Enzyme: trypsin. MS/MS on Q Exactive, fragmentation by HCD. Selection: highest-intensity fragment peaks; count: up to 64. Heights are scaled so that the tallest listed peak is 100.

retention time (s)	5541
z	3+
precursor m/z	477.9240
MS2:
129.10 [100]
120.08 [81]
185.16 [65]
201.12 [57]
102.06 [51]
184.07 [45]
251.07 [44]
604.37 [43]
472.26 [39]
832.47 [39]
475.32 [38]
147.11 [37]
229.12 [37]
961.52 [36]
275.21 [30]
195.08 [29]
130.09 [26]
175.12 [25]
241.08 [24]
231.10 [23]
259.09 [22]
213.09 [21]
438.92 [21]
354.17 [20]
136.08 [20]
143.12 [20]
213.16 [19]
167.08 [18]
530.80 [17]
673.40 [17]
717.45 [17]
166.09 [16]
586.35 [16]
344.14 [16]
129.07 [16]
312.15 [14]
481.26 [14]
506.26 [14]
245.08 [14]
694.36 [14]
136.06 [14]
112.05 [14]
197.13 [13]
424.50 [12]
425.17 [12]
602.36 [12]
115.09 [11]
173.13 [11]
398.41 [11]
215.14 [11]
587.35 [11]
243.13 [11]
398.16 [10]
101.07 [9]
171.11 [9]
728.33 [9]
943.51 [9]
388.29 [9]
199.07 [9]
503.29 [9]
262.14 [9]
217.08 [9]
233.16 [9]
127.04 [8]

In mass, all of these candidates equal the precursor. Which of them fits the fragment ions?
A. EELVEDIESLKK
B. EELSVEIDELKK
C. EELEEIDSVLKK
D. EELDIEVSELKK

The answer is A. Matched b and y ions: 11 for A, 6 for B, 6 for C and 8 for D.

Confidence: confident, 99%
Fragment annotation: 129.10 y1-H2O; 102.06 a1; 604.37 y5; 832.47 y7; 475.32 y4; 147.11 y1; 961.52 y8; 275.21 y2; 130.09 y1-NH3; 241.08 b2-H2O; 231.10 a2; 259.09 b2; 354.17 b3-H2O; 530.80 y9²⁺; 717.45 y6; 586.35 y5-H2O; 344.14 VED internal; 481.26 y8²⁺; 943.51 y8-H2O; 388.29 y3